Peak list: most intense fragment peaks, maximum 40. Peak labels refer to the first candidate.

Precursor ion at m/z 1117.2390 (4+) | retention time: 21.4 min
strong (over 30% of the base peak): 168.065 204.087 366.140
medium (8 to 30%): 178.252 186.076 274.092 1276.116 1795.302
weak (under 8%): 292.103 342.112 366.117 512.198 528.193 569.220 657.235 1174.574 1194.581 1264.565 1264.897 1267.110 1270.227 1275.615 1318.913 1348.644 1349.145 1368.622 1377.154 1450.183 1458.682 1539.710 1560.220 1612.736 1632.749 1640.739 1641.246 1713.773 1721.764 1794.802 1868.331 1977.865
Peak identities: none
Leading candidate: unidentified

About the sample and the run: organism=Homo sapiens. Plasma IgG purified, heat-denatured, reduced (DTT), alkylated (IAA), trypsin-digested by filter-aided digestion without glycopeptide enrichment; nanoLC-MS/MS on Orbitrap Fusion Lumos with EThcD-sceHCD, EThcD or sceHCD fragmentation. Experimental condition: material: blood plasma IgG; clinical group: healthy control. Proteins were proteolysed with trypsin. Setup: Orbitrap Fusion Lumos, HCD.